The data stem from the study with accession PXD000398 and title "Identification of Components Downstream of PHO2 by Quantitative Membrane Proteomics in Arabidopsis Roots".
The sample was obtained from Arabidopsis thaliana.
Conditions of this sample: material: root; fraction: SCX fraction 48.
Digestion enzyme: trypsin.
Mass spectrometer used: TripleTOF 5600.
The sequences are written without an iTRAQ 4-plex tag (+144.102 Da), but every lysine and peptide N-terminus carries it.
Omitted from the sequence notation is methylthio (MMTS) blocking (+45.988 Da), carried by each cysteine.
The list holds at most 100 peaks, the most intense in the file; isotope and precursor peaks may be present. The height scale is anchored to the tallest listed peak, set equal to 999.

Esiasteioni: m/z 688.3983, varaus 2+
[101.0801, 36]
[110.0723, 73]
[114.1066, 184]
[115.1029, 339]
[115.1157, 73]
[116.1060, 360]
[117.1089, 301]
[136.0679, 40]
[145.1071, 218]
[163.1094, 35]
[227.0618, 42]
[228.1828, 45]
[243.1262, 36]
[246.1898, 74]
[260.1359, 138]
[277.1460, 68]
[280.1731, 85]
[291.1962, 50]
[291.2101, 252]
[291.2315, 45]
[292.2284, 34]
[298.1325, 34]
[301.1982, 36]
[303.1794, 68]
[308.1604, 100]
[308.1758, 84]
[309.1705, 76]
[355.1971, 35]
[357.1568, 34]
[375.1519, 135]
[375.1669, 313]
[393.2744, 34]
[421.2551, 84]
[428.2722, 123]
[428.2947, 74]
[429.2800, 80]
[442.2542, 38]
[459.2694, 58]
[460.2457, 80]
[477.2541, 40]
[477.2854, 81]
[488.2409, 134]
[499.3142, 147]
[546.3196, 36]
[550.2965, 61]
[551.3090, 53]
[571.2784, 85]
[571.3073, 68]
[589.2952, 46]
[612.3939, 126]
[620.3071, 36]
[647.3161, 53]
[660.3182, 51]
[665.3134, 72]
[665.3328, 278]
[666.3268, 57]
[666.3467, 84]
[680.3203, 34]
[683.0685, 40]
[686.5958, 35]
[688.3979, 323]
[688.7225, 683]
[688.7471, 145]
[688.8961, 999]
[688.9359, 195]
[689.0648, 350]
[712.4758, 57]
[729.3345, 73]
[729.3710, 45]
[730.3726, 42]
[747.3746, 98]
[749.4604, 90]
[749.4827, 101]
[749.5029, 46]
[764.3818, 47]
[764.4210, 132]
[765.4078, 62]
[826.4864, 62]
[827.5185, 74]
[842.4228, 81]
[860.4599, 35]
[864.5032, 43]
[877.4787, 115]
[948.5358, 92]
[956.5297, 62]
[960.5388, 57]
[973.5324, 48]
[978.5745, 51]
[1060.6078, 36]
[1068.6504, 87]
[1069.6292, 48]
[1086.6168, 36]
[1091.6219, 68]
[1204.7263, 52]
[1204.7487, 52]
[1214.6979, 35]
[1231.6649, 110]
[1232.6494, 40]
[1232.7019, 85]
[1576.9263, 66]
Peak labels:
mz,ion
291.2101,y1 +K
428.2722,y2 +H
499.3142,y3 +A
612.3939,y4 +I
826.4864,y6 +DV
308.1758,b1 +Y
421.2551,b2 +L
550.2965,b3 +E
665.3328,b4 +D
764.3818,b5 +V
877.4787,b6 +I
647.3161,b4-H2O
280.1731,a1
110.0723,immonium H
145.1071,whole tag
114.1066,reporter ion
115.1029,reporter ion
115.1157,reporter ion
116.1060,reporter ion
117.1089,reporter ion
Sequences that fit:
  YLEDVIAHK (99%)
Chemical formula: C58[13C]6H102N14[15N]2O17
Theoretical neutral mass: 1374.7751 Da
Error: +5.1 ppm
Matched intensity: 29%
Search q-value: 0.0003
Observed mass: 1374.782 Da
Likely also present: DDLTASLILNDKGEK (3+, m/z 688.73): b4 589.2952, y5 864.5032, b8 973.5324, b9 1086.6168, y7 1091.6219